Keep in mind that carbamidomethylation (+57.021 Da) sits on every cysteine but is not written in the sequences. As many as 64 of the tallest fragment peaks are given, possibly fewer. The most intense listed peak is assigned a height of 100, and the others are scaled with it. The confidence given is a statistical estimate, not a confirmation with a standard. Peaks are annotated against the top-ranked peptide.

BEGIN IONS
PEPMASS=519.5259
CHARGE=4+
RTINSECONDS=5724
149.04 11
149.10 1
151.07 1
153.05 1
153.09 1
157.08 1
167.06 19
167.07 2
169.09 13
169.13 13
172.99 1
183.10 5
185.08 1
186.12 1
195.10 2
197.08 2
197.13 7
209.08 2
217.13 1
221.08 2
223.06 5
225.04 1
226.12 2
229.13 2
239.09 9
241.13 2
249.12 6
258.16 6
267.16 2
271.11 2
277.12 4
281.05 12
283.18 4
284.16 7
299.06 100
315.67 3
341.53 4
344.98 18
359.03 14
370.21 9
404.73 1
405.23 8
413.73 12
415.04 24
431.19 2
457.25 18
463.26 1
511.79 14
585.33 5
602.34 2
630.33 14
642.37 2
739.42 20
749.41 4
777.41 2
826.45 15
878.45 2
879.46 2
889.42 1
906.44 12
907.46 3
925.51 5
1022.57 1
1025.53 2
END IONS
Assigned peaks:
- 457.25: y4
- 229.13: y4(2+)
- 642.37: y6 +GK
- 739.42: y7 +P
- 370.21: y7(2+)
- 826.45: y8 +S
- 413.73: y8(2+)
- 925.51: y9 +V
- 463.26: y9(2+)
- 1022.57: y10 +P
- 511.79: y10(2+)
- 341.53: y10(3+)
- 585.33: y11(2+) +F
- 258.16: b2 +TR
- 405.23: b3 +F
- 630.33: b5 +PQ
- 315.67: b5(2+)
- 777.41: b6 +F
- 906.44: b7 +E
- 404.73: y8-H2O(2+)
- 241.13: b2-NH3
- 889.42: b7-NH3
- 878.45: b16-NH3(2+)
- 602.34: a5
- 749.41: a6
- 283.18: int. PGK
- 284.16: int. PVS
Proposed sequence: TRFPQFEFPVSPGKPGQR (99%)
Monoisotopic mass: 2074.0748 Da
Precursor error: -0.2 ppm
Explained intensity: 37%
Backbone bonds with an ion: 11 of 17
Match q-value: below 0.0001
Taxon: Chlamydomonas reinhardtii

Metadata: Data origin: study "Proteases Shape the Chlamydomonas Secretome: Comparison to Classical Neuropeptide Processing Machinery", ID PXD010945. Derived from Chlamydomonas reinhardtii. Sample conditions: material: soluble secretome of mating gametes; extract: SDS-PAGE gel slice, tryptic digest. Digestion protease: trypsin. Which instrument? Orbitrap Fusion.